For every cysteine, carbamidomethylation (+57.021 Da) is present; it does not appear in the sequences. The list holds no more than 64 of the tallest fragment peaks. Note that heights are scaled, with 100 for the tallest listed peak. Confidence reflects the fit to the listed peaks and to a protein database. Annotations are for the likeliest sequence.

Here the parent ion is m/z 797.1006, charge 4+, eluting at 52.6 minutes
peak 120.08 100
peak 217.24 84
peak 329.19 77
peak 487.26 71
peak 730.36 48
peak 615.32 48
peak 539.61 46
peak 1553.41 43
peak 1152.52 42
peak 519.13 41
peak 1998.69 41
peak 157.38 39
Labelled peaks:
m/z 120.08: immonium F
m/z 329.19: y3
m/z 487.26: y5
m/z 615.32: y6
Rank 1: AGM[Oxidation]YGQPHGFSYDHSSSPATAGSFNQSAPGR (confidence 40%); alternatively AGMYGQPH[Oxidation]GFSYDHSSSPATAGSFNQSAPGR (confidence 5%); alternatively AGMYGQPHGFSYDH[Oxidation]SSSPATAGSFNQSAPGR (confidence 5%); alternatively other (confidence 50%)
Localization is not certain.

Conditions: Sample origin: Aspergillus fumigatus CEA10. Sample details: strain: CEA10; extract: SDS buffer extract. The proteins underwent trypsin digestion. Mass spectrometer used: Q Exactive HF.